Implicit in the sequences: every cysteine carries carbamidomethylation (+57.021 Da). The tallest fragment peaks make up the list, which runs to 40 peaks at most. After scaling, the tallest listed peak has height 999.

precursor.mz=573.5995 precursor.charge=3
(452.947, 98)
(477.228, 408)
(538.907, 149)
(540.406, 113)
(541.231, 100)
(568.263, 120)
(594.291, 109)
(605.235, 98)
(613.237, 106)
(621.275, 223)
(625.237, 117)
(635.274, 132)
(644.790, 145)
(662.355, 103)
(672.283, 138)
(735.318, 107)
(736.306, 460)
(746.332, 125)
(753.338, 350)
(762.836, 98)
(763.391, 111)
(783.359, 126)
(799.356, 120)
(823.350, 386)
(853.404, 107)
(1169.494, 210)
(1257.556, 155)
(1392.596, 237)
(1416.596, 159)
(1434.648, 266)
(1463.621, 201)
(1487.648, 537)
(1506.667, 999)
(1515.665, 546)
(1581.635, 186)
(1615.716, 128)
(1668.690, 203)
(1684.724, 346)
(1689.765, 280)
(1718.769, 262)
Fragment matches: 477.228 y4, 621.275 y6, 635.274 y12-18^2, 736.306 y7, 753.338 y14^2, 783.359 b7, 823.350 y8, 1169.494 y11-17, 1434.648 y13, 1487.648 y14-18, 1718.769 prec
Shortlist:
* NVAFTDILSDGSSENK with a sodium ion in place of a proton (+21.982 Da); the site is not settled	0.40
* none of these	0.60
Precursor neutral mass: 1717.777 Da

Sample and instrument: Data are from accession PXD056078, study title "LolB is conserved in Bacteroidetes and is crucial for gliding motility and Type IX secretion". This one is from Flavobacterium johnsoniae. Proteins were cut into peptides with trypsin. Spectra were acquired on timsTOF Pro.